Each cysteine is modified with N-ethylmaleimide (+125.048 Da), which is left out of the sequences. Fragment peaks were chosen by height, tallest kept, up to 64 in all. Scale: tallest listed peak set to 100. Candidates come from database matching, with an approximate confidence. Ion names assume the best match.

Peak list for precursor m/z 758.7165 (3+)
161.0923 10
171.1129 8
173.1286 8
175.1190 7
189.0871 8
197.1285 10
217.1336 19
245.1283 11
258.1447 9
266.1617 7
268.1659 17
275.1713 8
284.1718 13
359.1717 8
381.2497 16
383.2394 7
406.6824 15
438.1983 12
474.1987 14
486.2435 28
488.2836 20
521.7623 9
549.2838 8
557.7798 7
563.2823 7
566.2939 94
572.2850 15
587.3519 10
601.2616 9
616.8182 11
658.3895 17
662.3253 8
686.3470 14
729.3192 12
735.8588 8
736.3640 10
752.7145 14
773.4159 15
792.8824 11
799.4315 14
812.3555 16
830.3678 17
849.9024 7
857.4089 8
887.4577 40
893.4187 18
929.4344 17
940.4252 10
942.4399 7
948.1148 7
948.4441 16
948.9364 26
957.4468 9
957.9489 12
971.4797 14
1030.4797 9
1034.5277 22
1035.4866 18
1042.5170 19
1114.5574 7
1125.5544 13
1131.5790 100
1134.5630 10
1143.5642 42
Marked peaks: 171.11 -> b2, 217.13 -> internal PF-CO, 245.13 -> internal PF, 258.14 -> b3, 275.17 -> y2, 359.17 -> internal PFN, 474.20 -> internal PFND, 486.24 -> b10++, 488.28 -> y4, 521.76 -> b11++, 557.78 -> y10-NH3++, 563.28 -> b12-H2O++, 566.29 -> y10++, 572.29 -> b12++, 587.35 -> y5, 616.82 -> y11++, 658.39 -> y6, 686.35 -> b7, 752.71 -> precursor-H2O+++, 773.42 -> y7, 799.43 -> b8, 887.46 -> y8, 942.44 -> b19-NH3++, 971.48 -> b10, 1034.53 -> y9, 1042.52 -> b11, 1114.56 -> y10-NH3, 1125.55 -> b12-H2O, 1131.58 -> y10, 1143.56 -> b12
Best hit: LGSNKGEIGDATPFNDAVNVQK [0.99]
Mods: none
Formula: C97H156N28O35
Share of listed intensity explained: 61%
Species: Drosophila melanogaster

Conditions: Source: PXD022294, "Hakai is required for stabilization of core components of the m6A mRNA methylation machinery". The biological material was derived from Drosophila melanogaster. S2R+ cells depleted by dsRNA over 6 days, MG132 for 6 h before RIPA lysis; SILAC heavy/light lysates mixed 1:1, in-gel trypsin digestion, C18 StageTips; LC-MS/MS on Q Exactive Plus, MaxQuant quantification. Recorded for this sample: strain: S2R+; material: cells; genotype: control knockdown (lacZ dsRNA). Protease used: trypsin. Run on Q Exactive Plus, fragmented with HCD.